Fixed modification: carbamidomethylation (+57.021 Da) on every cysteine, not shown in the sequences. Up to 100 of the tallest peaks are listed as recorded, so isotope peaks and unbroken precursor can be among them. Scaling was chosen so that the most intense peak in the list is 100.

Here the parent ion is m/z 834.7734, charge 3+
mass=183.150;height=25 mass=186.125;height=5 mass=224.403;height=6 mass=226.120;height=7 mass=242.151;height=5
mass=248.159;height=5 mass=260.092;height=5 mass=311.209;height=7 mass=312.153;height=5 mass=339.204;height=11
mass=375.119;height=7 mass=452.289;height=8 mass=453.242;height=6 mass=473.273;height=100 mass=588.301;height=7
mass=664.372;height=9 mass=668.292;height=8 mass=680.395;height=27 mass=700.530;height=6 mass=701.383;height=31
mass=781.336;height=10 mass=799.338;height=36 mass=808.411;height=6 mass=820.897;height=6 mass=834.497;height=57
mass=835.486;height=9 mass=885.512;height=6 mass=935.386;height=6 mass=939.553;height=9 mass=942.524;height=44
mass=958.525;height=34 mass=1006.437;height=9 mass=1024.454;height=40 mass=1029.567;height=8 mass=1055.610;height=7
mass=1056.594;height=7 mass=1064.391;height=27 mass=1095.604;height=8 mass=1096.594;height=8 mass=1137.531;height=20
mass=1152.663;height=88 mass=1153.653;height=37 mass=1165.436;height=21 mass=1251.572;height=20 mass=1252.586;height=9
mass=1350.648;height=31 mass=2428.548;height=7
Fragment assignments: 226.120 -> internal PQ, 242.151 -> internal GAI, 248.159 -> y2, 339.204 -> internal PGAI, 452.289 -> internal PIGAL, 453.242 -> internal PGAIN, 473.273 -> y4, 588.301 -> y5, 668.292 -> b7, 701.383 -> y6, 781.336 -> b8-H2O, 799.338 -> b8, 885.512 -> y8, 942.524 -> y9, 1006.437 -> b11-H2O, 1024.454 -> b11, 1055.610 -> y10, 1137.531 -> b12, 1152.663 -> y11, 1251.572 -> b13, 1252.586 -> b13+i, 1350.648 -> b14
Assignment: EGLSSGHMPGAINVPIGALLDPQTK [almost certain, 99%]
PTMs: none; Calculated mass: 2501.2948 Da; Error: +1.4 ppm; Explained intensity: 59%; Backbone bonds with an ion: 13 of 24; Organism: Verticillium dahliae; Precursor neutral mass: 2501.298 Da; Order taken from the database: E1-H7, P9-A11, A18-L19, P22-Q23, T24-K25

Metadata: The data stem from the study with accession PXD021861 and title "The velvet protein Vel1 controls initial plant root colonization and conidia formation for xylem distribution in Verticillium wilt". Source organism: Verticillium dahliae JR2. Conditions of this sample: strain: JR2; material: mycelium; medium: potato dextrose medium; time: 72 h growth; extract: GFP-Trap affinity pull-down. The peptides result from digestion with trypsin. Instrument for these spectra: Q Exactive HF. Peaks come from MaxQuant's processed lists, in which most multiply charged fragments are given as 1+.